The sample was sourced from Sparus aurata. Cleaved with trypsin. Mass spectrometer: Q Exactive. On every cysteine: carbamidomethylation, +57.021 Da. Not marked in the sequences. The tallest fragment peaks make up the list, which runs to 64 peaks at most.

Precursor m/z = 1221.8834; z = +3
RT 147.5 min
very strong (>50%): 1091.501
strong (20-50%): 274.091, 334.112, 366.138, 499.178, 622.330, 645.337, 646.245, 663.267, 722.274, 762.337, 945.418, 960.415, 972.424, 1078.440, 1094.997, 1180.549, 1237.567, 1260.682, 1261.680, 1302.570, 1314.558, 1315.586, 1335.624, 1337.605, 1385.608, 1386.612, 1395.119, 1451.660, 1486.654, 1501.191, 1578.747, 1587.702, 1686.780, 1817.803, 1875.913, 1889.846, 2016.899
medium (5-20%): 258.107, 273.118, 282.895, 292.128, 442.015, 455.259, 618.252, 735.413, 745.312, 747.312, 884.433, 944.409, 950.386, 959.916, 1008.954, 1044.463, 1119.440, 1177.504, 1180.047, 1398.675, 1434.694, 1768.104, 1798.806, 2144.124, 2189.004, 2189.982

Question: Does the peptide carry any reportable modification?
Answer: No, none to report.

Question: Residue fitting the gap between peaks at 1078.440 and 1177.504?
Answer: That is a gap of 99.064, so it matches valine (V) (residue mass 99.068).

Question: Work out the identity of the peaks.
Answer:
- 258.107: internal QE
- 273.118: b(3)+
- 499.178: b(5)-NH3+
- 646.245: b(6)-NH3+
- 663.267: b(6)+
- 722.274: y(5)+
- 745.312: b(7)-NH3+
- 762.337: b(7)+
- 950.386: y(7)+
- 972.424: b(9)-H2O+
- 1008.954: y(18)++
- 1044.463: y(19)++
- 1078.440: y(8)+
- 1094.997: y(20)++
- 1177.504: y(9)+
- 1180.047: y(22)++
- 1237.567: y(23)++
- 1314.558: y(10)+
- 1337.605: y(25)++
- 1385.608: y(11)+
- 1386.612: y(26)-NH3++
- 1395.119: y(26)++
- 1451.660: y(27)++
- 1486.654: y(12)+
- 1501.191: y(28)++
- 1587.702: y(13)+
- 1686.780: y(14)+
- 1817.803: y(15)+
- 2016.899: y(18)+
- 2189.004: y(20)+

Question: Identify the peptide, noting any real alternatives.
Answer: SGQENFVLDAEDAVTAGAAMVTTAHVQLDEECER - strong

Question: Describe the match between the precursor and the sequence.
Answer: By calculation the m/z is 1221.8894, which means an error of -4.9 ppm.

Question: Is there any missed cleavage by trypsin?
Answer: Zero missed sites.

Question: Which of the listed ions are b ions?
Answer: b3, b6 and b7.